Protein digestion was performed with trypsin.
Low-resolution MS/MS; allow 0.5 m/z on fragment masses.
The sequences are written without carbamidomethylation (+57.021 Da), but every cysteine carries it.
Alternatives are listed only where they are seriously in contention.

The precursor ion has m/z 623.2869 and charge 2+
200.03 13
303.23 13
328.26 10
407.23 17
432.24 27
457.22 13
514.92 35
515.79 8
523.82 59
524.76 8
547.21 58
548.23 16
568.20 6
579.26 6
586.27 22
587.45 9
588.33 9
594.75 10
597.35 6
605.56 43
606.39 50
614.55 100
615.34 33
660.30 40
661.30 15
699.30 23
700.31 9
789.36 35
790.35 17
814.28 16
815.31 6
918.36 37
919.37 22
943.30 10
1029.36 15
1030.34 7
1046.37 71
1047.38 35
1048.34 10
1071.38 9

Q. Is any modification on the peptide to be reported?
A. The answer is no.

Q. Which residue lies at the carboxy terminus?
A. R = arginine.

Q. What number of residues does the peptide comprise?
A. Peptide length = 10 residues.

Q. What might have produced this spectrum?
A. AQQEELDEQR, 99%

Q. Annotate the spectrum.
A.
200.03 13 b2
303.23 13 y2
328.26 10 b3
407.23 17 ?
432.24 27 y3
457.22 13 b4
514.92 35 ?
515.79 8 ?
523.82 59 y8^2
524.76 8 ?
547.21 58 y4
548.23 16 y4 iso1
568.20 6 b5-H2O
579.26 6 ?
586.27 22 b5
587.45 9 b5 iso1
588.33 9 ?
594.75 10 ?
597.35 6 ?
605.56 43 ?
606.39 50 ?
614.55 100 precursor-H2O^2
615.34 33 ?
660.30 40 y5
661.30 15 y5 iso1
699.30 23 b6
700.31 9 b6 iso1
789.36 35 y6
790.35 17 y6 iso1
814.28 16 b7
815.31 6 b7 iso1
918.36 37 y7
919.37 22 y7 iso1
943.30 10 b8
1029.36 15 y8-NH3
1030.34 7 y8-NH3 iso1
1046.37 71 y8
1047.38 35 y8 iso1
1048.34 10 ?
1071.38 9 b9

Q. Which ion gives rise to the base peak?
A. The peak at m/z 614.55 is assigned to precursor-H2O^2, which represents the whole peptide after loss of water.